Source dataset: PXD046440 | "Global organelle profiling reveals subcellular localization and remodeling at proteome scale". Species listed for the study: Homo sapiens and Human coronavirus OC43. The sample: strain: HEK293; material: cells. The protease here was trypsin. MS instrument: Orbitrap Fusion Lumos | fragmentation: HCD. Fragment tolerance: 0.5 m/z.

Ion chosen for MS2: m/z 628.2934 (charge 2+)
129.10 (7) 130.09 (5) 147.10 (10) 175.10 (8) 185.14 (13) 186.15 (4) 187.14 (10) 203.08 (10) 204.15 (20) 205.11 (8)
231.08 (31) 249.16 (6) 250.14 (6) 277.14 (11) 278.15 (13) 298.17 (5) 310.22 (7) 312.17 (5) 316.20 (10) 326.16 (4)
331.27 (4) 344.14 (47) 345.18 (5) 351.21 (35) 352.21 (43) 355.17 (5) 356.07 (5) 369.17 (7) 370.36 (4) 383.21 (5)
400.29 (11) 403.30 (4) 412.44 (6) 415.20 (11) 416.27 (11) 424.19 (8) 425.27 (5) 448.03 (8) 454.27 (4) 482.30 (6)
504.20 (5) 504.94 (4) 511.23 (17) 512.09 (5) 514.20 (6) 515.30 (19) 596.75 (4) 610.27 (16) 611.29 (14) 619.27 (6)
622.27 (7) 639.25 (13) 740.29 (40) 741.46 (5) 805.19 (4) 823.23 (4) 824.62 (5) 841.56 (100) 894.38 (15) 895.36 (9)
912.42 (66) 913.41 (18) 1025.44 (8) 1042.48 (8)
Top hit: DDLATTQSNYK
Match confidence: near certain, 99%
Modified residues: none; Theoretical neutral mass: 1254.5728 Da; Error: -0.4 ppm; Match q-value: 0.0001; Source protein: Centromere-associated protein E (CENPE, Q02224); Measured neutral mass: 1254.572 Da; Residues whose order the peaks leave open: none
Annotation:
129.10 (7) [y1-18] 130.09 (5) [?] 147.10 (10) [y1] 175.10 (8) [?] 185.14 (13) [?] 186.15 (4) [?] 187.14 (10) [?] 203.08 (10) [a2] 204.15 (20) [?] 205.11 (8) [?]
231.08 (31) [b2] 249.16 (6) [?] 250.14 (6) [?] 277.14 (11) [?] 278.15 (13) [?] 298.17 (5) [?] 310.22 (7) [y2] 312.17 (5) [?] 316.20 (10) [a3] 326.16 (4) [b3-18]
331.27 (4) [?] 344.14 (47) [b3] 345.18 (5) [?] 351.21 (35) [?] 352.21 (43) [?] 355.17 (5) [?] 356.07 (5) [?] 369.17 (7) [?] 370.36 (4) [?] 383.21 (5) [?]
400.29 (11) [?] 403.30 (4) [?] 412.44 (6) [?] 415.20 (11) [b4] 416.27 (11) [?] 424.19 (8) [y3] 425.27 (5) [?] 448.03 (8) [?] 454.27 (4) [?] 482.30 (6) [?]
504.20 (5) [?] 504.94 (4) [?] 511.23 (17) [y4] 512.09 (5) [y4 isotope] 514.20 (6) [?] 515.30 (19) [?] 596.75 (4) [?] 610.27 (16) [?] 611.29 (14) [?] 619.27 (6) [precursor-18^2+]
622.27 (7) [y5-17] 639.25 (13) [y5] 740.29 (40) [y6] 741.46 (5) [y6 isotope] 805.19 (4) [?] 823.23 (4) [?] 824.62 (5) [?] 841.56 (100) [y7] 894.38 (15) [y8-18] 895.36 (9) [?]
912.42 (66) [y8] 913.41 (18) [y8 isotope] 1025.44 (8) [y9] 1042.48 (8) [?]